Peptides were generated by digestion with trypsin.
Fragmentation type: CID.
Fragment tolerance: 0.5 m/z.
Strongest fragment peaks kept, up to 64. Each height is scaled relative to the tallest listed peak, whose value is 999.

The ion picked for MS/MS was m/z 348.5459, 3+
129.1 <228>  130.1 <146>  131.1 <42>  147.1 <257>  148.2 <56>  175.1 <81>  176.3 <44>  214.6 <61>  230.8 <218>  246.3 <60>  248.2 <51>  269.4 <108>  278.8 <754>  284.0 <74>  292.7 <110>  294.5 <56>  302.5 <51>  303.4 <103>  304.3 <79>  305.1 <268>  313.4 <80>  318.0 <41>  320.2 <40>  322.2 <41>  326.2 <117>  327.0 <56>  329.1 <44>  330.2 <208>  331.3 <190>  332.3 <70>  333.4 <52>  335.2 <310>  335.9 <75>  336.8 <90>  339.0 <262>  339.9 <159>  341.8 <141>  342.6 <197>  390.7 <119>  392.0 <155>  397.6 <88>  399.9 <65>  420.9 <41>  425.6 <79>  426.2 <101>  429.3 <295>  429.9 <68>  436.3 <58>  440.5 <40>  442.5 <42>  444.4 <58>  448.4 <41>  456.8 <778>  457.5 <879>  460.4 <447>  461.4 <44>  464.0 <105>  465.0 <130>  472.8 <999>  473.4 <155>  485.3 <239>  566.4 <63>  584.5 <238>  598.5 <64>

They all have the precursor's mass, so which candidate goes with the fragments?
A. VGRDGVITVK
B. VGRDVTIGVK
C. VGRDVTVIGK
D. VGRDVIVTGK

Option A.

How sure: 0.99
Annotated peaks:
129.1,a2 or y1-H2O
147.1,y1
230.8,y4^2
246.3,y2
292.7,b6^2
313.4,b3
330.2,y3-NH3
399.9,b8^2
444.4,y8^2
460.4,y4
461.4,y4 M+1
472.8,y9^2
485.3,b5
584.5,b6